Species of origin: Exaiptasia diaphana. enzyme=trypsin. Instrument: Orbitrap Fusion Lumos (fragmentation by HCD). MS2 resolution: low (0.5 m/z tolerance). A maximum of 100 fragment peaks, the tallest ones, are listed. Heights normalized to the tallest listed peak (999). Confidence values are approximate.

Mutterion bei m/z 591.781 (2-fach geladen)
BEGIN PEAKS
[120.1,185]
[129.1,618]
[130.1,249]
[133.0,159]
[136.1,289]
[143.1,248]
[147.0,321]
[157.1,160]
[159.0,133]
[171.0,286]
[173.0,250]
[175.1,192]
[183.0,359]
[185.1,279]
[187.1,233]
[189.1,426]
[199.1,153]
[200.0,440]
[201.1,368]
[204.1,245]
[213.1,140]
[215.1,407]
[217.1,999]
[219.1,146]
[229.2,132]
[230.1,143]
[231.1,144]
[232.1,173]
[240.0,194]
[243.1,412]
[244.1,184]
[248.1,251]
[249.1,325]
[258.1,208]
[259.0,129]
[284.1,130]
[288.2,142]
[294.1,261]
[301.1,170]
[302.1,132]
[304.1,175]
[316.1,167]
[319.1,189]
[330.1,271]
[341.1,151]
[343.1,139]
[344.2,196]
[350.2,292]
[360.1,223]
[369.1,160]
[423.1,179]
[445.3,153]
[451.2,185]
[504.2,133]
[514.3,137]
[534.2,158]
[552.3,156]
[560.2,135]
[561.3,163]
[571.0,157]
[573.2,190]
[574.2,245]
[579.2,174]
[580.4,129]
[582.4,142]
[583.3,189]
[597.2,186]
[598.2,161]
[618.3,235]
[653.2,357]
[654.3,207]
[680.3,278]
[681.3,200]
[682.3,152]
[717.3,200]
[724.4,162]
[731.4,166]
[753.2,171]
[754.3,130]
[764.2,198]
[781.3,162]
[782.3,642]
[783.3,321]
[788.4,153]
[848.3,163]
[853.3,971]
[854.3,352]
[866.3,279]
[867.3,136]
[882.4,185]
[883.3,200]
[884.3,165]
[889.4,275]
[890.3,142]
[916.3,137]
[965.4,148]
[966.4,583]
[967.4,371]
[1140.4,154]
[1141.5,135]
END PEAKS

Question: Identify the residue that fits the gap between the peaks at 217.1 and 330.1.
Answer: A residue mass of 113.1, that of leucine or isoleucine (L/I), matches the observed gap of 113.0.

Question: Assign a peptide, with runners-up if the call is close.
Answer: TDLAETEEFK
Confidence: very strong, 99%

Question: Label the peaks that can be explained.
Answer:
120.1: imm. F
129.1: y(1)-H2O
147.0: y(1)
189.1: a(2)
199.1: b(2)-H2O
217.1: b(2)
294.1: y(2)
330.1: b(3)
423.1: y(3)
534.2: y(4)-H2O
552.3: y(4)
653.2: y(5)
764.2: y(6)-H2O
782.3: y(6)
783.3: y(6) isotope
853.3: y(7)
854.3: y(7) isotope
889.4: b(8)
890.3: b(8) isotope
966.4: y(8)
967.4: y(8) isotope